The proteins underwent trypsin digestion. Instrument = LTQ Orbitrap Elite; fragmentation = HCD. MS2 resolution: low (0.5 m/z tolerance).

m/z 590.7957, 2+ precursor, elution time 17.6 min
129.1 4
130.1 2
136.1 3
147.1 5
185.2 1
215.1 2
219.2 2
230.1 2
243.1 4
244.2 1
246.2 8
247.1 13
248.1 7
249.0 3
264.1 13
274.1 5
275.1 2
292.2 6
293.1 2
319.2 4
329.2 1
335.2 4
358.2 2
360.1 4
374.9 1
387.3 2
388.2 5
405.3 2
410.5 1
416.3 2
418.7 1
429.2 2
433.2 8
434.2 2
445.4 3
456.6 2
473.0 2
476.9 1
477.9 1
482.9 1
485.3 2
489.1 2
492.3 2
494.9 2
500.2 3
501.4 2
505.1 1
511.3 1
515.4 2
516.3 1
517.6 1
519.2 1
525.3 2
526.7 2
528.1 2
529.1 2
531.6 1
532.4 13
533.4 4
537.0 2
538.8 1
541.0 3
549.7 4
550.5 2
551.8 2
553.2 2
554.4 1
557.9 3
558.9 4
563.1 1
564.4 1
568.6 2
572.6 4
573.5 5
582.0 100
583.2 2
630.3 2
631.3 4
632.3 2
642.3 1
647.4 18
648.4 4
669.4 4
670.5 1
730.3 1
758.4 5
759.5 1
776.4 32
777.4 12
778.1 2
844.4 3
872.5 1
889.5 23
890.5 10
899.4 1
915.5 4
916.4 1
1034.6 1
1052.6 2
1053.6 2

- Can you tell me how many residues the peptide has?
  Length: 10 residues.

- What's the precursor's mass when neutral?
  1179.577 Da. Working: subtract the proton mass 1.00728 from the m/z, then multiply by 2.

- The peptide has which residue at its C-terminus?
  The residue is lysine (K).

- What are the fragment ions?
  y1 +K = 147.1, y3 +AT = 319.2, y4 +N = 433.2, y5 +V = 532.4, y6 +D = 647.4, y7 +E = 776.4, y8 +I = 889.5, y8²⁺ = 445.4, b2 +QY = 292.2, b3 +I = 405.3, y1-H2O = 129.1, y6-NH3 = 630.3, y7-H2O = 758.4, b2-H2O = 274.1, b3-H2O = 387.3, b3-NH3 = 388.2, b5-H2O = 631.3, b7-H2O = 844.4, b8-H2O = 915.5, a2 = 264.1, prec-H2O²⁺ = 582.0, immonium Y = 136.1, y4+i = 434.2, y5+i = 533.4, y6+i = 648.4, y7-H2O+i = 759.5, y7+i = 777.4, y8+i = 890.5

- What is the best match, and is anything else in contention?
  QYIEDVNATK
How sure: 0.99
Runners-up: none

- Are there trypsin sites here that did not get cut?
  No missed cleavages.